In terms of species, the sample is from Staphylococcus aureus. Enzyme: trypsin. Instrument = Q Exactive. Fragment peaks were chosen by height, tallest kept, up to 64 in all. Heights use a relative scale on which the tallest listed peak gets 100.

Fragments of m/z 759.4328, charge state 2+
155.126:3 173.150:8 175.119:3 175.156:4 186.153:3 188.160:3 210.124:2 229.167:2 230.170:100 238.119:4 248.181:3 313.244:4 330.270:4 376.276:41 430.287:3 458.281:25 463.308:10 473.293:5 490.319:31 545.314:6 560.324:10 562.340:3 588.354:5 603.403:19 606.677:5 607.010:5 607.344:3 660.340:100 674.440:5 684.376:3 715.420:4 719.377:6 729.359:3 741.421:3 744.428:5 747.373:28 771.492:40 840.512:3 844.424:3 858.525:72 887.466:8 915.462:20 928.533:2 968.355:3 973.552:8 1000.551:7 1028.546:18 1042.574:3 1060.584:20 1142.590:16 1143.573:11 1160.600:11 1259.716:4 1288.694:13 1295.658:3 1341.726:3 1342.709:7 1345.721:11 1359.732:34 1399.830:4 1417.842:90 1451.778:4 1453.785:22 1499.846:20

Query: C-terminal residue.
Residue: lysine (K).

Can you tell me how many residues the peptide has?
Residue count: 9.

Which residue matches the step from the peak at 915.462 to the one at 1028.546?
For a gap of 113.084, the match is leucine or isoleucine (L/I), with residue mass 113.084.

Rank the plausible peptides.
{"(tmt)-K(succ)SDSPALNK(tmt)": 0.90}

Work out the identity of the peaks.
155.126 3 ?
173.150 8 ?
175.119 3 ?
175.156 4 ?
186.153 3 ?
188.160 3 ?
210.124 2 ?
229.167 2 ?
230.170 100 tag ion
238.119 4 ?
248.181 3 ?
313.244 4 ?
330.270 4 ?
376.276 41 y1
430.287 3 a1
458.281 25 b1
463.308 10 ?
473.293 5 y2-NH3
490.319 31 y2
545.314 6 b2
560.324 10 ?
562.340 3 ?
588.354 5 ?
603.403 19 y3
606.677 5 ?
607.010 5 ?
607.344 3 ?
660.340 100 b3
674.440 5 y4
684.376 3 ?
715.420 4 ?
719.377 6 a4
729.359 3 b4-H2O
741.421 3 ?
744.428 5 ?
747.373 28 b4
771.492 40 y5
840.512 3 y6-H2O
844.424 3 b5
858.525 72 y6
887.466 8 a6
915.462 20 b6
928.533 2 ?
968.355 3 ?
973.552 8 y7
1000.551 7 a7
1028.546 18 b7
1042.574 3 y8-H2O
1060.584 20 y8
1142.590 16 b8
1143.573 11 ?
1160.600 11 ?
1259.716 4 ?
1288.694 13 ?
1295.658 3 ?
1341.726 3 ?
1342.709 7 ?
1345.721 11 ?
1359.732 34 ?
1399.830 4 ?
1417.842 90 ?
1451.778 4 ?
1453.785 22 ?
1499.846 20 ?